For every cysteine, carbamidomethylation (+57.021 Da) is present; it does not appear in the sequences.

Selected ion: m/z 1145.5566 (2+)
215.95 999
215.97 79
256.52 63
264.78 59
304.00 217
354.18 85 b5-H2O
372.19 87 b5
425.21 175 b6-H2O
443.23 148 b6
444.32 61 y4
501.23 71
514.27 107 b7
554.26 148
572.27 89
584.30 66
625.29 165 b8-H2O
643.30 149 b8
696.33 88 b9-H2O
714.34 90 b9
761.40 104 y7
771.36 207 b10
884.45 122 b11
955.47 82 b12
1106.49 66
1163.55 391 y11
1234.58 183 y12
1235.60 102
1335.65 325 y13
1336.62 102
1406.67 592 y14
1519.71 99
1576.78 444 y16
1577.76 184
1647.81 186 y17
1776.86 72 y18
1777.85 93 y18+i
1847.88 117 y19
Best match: AAAASAAEAGIATAGTEDSDDALLK [confident]
PTMs: none
Monoisotopic mass: 2289.0972 Da
Cleavages seen: 12 of 24
Protein match: 26S proteasome non-ATPase regulatory subunit 4 (PSMD4, Q58DA0)
Protein positions: 238-262
Protein's organism: Bos taurus
Precursor neutral mass: 2289.099 Da

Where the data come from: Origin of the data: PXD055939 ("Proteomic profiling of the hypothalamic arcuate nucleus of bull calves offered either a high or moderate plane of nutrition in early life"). Taxon: Bos taurus. Conditions of this sample: material: hypothalamic arcuate nucleus. Peptides were produced with trypsin as the protease. Fragmentation: HCD; instrument: Q Exactive HF.